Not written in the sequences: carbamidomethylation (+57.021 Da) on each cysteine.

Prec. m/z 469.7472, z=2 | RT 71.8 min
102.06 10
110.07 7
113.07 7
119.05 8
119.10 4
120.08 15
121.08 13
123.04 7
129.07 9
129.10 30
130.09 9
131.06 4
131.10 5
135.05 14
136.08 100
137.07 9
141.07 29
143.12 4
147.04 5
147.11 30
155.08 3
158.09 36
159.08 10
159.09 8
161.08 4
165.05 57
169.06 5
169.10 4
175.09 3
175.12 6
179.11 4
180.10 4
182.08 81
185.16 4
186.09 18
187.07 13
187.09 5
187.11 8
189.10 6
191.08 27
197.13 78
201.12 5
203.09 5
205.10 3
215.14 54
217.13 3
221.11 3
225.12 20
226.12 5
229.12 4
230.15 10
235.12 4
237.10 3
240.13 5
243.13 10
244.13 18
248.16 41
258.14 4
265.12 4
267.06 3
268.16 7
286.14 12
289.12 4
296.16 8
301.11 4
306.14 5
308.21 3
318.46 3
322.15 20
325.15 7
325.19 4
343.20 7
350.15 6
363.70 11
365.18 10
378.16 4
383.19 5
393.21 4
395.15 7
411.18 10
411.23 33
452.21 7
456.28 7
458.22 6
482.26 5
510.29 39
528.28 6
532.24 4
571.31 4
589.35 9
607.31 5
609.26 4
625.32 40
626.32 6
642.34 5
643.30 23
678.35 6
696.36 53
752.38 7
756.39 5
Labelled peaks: y1 +K (147.11); y2 +T (248.16); y3 +Y (411.23); y4 +V (510.29); y5 +D (625.32); y6 +A (696.36); b2 +EL (243.13); y1-18 (129.10); y1-17 (130.09); y2-18 (230.15); y3-18 (393.21); y5-18 (607.31); y6-18 (678.35); b2-18 (225.12); b3-18 (296.16); b4-18 (411.18); a1 (102.06); a2 (215.14); internal ADV (286.14); internal DVY (378.16); imm(Y) (136.08)
Putative peptide: ELADVYTK - almost certain, 99%
Modified residues: none | Monoisotopic mass: 937.4757 Da | Share of listed intensity explained: 40% | Bond coverage: 6 of 7 | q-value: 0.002

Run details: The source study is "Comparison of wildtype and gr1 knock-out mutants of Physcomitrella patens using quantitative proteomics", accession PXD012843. Material from Physcomitrium patens was analysed. The sample: material: protonema; treatment: low light; mixed genotypes: wild type background (plastid roGFP2 sensor line) and gr1 knockout. The enzyme used for digestion was trypsin. The fragmentation method was HCD, and the measurements were made on Q Exactive.